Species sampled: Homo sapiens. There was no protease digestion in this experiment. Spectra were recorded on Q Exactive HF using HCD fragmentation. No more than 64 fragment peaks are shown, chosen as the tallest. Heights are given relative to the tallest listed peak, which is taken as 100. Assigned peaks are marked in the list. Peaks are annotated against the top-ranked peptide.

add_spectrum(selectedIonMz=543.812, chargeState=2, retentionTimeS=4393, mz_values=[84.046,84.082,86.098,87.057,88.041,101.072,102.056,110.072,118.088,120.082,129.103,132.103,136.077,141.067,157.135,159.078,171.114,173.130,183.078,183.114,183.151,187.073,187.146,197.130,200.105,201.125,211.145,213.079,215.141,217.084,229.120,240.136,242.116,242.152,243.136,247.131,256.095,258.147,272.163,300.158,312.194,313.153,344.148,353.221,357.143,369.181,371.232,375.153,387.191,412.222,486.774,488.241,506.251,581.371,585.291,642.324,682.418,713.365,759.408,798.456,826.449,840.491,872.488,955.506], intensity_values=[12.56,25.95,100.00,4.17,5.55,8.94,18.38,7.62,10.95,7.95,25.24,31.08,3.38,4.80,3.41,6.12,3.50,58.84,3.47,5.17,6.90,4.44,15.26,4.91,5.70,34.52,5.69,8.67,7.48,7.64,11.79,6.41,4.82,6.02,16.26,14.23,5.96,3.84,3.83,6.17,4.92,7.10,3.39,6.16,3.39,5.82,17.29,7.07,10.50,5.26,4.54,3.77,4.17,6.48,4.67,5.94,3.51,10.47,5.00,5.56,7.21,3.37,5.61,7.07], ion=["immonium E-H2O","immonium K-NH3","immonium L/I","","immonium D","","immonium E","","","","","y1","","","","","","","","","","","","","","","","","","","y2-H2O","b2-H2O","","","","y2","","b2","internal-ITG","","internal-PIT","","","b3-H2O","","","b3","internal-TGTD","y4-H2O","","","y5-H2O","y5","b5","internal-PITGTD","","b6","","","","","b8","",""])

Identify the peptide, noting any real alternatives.
1. KELPITGTDL | confident